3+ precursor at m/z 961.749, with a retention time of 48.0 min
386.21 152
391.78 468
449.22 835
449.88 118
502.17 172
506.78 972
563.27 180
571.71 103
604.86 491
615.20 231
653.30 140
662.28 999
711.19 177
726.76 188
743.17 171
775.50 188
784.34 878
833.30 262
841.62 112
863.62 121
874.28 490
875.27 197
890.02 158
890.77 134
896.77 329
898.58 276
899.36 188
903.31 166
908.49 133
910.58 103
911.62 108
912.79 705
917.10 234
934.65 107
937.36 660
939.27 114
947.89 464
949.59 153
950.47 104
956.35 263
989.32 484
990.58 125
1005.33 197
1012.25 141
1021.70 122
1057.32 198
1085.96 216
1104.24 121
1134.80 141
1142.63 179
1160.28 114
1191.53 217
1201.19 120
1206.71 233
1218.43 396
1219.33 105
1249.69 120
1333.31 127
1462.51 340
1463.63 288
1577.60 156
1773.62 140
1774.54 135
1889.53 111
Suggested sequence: (+229.16)-RPSPDDDLT(+79.97)DEDNDDMQLQAQR
Confidence: confident
Modified residues: a TMT 6/10/11-plex tag on the N-terminus and phosphorylation on T9
Elemental formula: C109[13C]4H181N33[15N]O50PS
Bonds covered: 16 of 21
Protein: E3 ubiquitin-protein ligase NEDD4 (Nedd4, P46935)
Location: 279-300
Species: Mus musculus
Measured neutral mass: 2882.225 Da
Stretches of unproven order: S3-D5, Q19-R22
Assignments: 502.17 y4 | 615.20 y5 | 743.17 y6 | 874.28 y7 | 989.32 y8 | 1104.24 y9 | 1218.43 y10 | 1333.31 y11 | 1462.51 y12 | 1577.60 y13 | 1201.19 y20(2+) | 1249.69 y21(2+) | 386.21 b1 | 391.78 b5(2+) | 449.22 b6(2+) | 1012.25 b7 | 506.78 b7(2+) | 563.27 b8(2+) | 711.19 b10(2+) | 833.30 b12(2+) | 890.77 b13(2+) | 947.89 b14(2+) | 1005.33 b15(2+) | 1134.80 b17(2+) | 1191.53 b18(2+) | 1773.62 y15-98 | 604.86 b9-98(2+) | 662.28 b10-98(2+) | 726.76 b11-98(2+) | 784.34 b12-98(2+) | 956.35 b15-98(2+) | 1021.70 b16-98(2+) | 1085.96 b17-98(2+) | 1142.63 b18-98(2+) | 1206.71 b19-98(2+) | 939.27 b14-17(2+) or b14-18(2+) | 875.27 y7 iso1 | 1219.33 y10 iso1 | 1463.63 y12 iso1 | 1774.54 y15-98 iso1

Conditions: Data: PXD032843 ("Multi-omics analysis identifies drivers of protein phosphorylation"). Species of origin: Mus musculus. Conditions of this sample: strain: Collaborative Cross strains (mixed in multiplex); material: liver; treatment: fasted 6 hours; extract: Fe-NTA phosphopeptide enrichment; multiplexed samples: male and female mice of 58 Collaborative Cross strains plus pooled reference. The peptides come from proteins digested with trypsin. Fragmentation: CID. The fragment scans are low resolution (about ±0.5 m/z).